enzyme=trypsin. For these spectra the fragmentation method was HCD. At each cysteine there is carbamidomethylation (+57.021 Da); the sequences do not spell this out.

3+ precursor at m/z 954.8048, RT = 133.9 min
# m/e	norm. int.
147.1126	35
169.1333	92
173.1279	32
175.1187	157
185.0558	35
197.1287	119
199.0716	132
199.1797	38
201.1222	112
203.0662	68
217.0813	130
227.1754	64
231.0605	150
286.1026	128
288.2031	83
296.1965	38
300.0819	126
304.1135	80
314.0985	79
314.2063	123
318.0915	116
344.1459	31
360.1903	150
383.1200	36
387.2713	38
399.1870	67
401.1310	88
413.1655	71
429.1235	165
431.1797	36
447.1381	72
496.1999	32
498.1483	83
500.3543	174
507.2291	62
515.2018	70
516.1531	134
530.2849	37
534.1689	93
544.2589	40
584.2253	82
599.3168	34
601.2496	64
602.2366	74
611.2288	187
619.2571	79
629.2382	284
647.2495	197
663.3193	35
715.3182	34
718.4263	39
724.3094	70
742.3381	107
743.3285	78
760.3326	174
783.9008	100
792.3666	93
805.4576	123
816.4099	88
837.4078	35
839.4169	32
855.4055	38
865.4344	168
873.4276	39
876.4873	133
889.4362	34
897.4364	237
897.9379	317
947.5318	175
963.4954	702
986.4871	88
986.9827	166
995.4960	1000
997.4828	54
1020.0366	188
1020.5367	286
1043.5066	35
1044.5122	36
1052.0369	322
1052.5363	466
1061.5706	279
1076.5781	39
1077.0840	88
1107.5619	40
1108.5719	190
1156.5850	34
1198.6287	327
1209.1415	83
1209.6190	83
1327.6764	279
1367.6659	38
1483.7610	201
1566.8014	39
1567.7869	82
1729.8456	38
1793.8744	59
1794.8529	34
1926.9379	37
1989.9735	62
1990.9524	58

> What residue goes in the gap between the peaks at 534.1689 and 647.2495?
The peaks are 113.0806 apart, matching leucine or isoleucine (L/I) with residue mass 113.0841.

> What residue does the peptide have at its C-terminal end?
Arginine, i.e. R.

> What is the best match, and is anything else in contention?
DDSESLLLPVYM[+15.9949]GVEHNAASW[+31.9898]LVLR (90%)

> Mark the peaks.
ion	m/z
int. PV-CO	169.1333
int. SL-CO	173.1279
y1	175.1187
int. PV	197.1287
int. SE-H2O	199.0716
int. LL-CO	199.1797
int. SL	201.1222
a2	203.0662
int. SE	217.0813
int. LL	227.1754
b2	231.0605
int. SES-H2O	286.1026
y2	288.2031
int. SLL-H2O	296.1965
b3-H2O	300.0819
int. SES	304.1135
int. SLL	314.2063
b3	318.0915
int. PVY	360.1903
y3	387.2713
b4-H2O	429.1235
b4	447.1381
y4	500.3543
int. PVYM[+15.9949]	507.2291
b5-H2O	516.1531
b5	534.1689
a6	619.2571
b6-H2O	629.2382
b6	647.2495
int. PVYM[+15.9949]GV	663.3193
y5	718.4263
b7	760.3326
y6	805.4576
b8-H2O	855.4055
y15-CH4SO(2+)	865.4344
b8	873.4276
y7	876.4873
y15(2+)	897.4364
y15(2+)+i	897.9379
y8	947.5318
y17-CH4SO(2+)	963.4954
y17-H2O(2+)	986.4871
y17-NH3(2+)	986.9827
y17(2+)	995.4960
y18-CH4SO(2+)	1020.0366
y18-CH4SO(2+)+i	1020.5367
y18(2+)	1052.0369
y18(2+)+i	1052.5363
y9	1061.5706
y19-CH4SO(2+)	1076.5781
y19-CH4SO(2+)+i	1077.0840
y19(2+)	1108.5719
y10	1198.6287
y11	1327.6764
y13	1483.7610
y14-CH4SO	1566.8014
y15	1793.8744
y17	1989.9735

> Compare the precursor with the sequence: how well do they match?
The expected m/z is 954.8041, making the error +0.7 ppm.

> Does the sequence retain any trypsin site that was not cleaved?
No.

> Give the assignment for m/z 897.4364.
Ion y15(2+) is the peak at m/z 897.4364: the last 15 residues (YMGVEHNAASWLVLR), charge 2+.